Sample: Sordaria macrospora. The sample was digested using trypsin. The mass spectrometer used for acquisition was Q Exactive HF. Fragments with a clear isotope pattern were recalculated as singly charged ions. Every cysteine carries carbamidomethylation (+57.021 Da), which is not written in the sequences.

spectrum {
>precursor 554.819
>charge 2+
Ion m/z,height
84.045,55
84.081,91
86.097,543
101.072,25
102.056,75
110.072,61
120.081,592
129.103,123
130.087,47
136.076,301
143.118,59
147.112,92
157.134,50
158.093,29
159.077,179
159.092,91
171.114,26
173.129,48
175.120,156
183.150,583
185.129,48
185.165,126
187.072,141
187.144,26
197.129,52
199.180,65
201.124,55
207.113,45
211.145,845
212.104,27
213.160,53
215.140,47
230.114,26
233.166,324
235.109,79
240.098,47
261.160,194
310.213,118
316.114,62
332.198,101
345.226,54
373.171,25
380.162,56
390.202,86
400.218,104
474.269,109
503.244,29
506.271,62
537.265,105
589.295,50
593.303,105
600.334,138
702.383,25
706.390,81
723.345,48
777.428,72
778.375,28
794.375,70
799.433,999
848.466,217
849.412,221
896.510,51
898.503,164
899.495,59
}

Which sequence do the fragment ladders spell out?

The precursor m/z of 554.819 at charge 2+ translates to a neutral mass of 1107.623 Da.

y series from the C-terminal end, starting value H2O + H+ (19.018):
y1 175.120: +156.102 = R
y3 345.226: +170.106 = tentatively A + V, or G + L/I, order unknown
y4 474.269: +129.043 = E
y5 589.295: +115.026 = D
y6 702.383: +113.088 = L/I
y7 799.433: +97.050 = P
y8 898.503: +99.070 = V
Beyond the last y ion, up to the whole peptide (MH+): 210.13 = tentatively L/I + P, order unknown

Take a proton (1.007) as the start and read the b series from the N-terminus:
b2 211.145: +210.138 = tentatively L/I + P, order unknown
b3 310.213: +99.068 = V

Partial sequence: [210.138 Da]VPLDE[170.106 Da]R. Mass does not tell L from I, so L stands for either.

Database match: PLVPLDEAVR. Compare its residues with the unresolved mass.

- PL: calculated 210.137, observed 210.138
- AV: calculated 170.106, observed 170.106
The peptide's calculated mass is 1107.629 Da.

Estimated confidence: high, 99%
Fragment matches: [(799.43, "y7"), (211.15, "b2"), (183.15, "a2"), (86.10, "imm. L/I"), (898.50, "y8"), (175.12, "y1"), (185.17, "int. LV-CO"), (310.21, "b3"), (474.27, "y4"), (400.22, "y7 2+"), (102.06, "imm. E"), (316.11, "int. DEA"), (143.12, "int. AV-CO"), (84.05, "imm. E-H2O"), (345.23, "y3"), (213.16, "int. LV"), (197.13, "int. VP"), (589.30, "y5"), (158.09, "y1-NH3"), (171.11, "int. AV"), (702.38, "y6")]